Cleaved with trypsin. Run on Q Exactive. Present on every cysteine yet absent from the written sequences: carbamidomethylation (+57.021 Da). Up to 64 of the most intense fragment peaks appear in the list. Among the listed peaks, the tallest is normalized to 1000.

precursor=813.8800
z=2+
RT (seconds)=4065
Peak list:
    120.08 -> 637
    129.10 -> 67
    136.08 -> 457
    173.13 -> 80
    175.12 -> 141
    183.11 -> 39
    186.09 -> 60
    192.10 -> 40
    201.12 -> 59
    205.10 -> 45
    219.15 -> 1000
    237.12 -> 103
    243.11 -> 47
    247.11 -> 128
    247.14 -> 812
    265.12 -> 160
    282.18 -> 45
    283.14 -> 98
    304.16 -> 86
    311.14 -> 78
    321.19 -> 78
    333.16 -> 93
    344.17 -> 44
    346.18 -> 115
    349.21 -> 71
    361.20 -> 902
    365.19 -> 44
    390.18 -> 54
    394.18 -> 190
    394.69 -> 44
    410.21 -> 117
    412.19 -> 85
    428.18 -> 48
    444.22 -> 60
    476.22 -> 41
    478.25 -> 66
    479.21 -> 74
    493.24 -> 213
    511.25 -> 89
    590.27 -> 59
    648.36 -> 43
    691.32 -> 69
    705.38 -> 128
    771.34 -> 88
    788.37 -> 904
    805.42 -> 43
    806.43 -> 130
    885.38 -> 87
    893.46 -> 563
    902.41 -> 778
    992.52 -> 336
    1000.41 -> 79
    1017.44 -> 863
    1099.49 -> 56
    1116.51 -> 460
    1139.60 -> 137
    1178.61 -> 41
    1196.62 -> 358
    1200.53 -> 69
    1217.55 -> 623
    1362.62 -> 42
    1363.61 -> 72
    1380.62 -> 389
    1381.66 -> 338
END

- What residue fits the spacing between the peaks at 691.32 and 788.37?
  It works out to 97.05, which fits proline (P) (residue mass 97.05).

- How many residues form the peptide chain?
  The peptide has 13 residues.

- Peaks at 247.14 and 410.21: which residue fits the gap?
  A gap of 163.07 fits tyrosine (Y), residue mass 163.06.

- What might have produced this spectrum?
  VFYTVDNPTNDWR
Confidence: firm, 99%
Other candidates: none

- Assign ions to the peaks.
  immonium F = 120.08 | immonium Y = 136.08 | internal-TV-CO = 173.13 | y1 = 175.12 | internal-TV-H2O = 183.11 | internal-TV = 201.12 | a2 = 219.15 | internal-YT-CO = 237.12 | internal-YT-H2O = 247.11 | b2 = 247.14 | internal-YT = 265.12 | internal-FY-CO = 283.14 | internal-FY = 311.14 | y2-NH3 = 344.17 | y2 = 361.20 | internal-FYT-H2O = 394.18 | y6++ = 394.69 | b3 = 410.21 | internal-FYT = 412.19 | internal-DNPT = 428.18 | y3 = 476.22 | internal-YTVD = 479.21 | b4-H2O = 493.24 | b4 = 511.25 | y4 = 590.27 | y5 = 691.32 | y6-NH3 = 771.34 | y6 = 788.37 | y7-NH3 = 885.38 | y7 = 902.41 | y8-NH3 = 1000.41 | y8 = 1017.44 | y9-NH3 = 1099.49 | y9 = 1116.51 | y10-NH3 = 1200.53 | y10 = 1217.55 | y11 = 1380.62
Likely interfering peptide: VFGQGFVSTGGLETTK (2+, m/z 814.42): b3 = 304.16 | y3 = 349.21 | y4 = 478.25 | y6 = 648.36 | y7 = 705.38 | y8 = 806.43 | y9 = 893.46 | y10 = 992.52 | y12 = 1196.62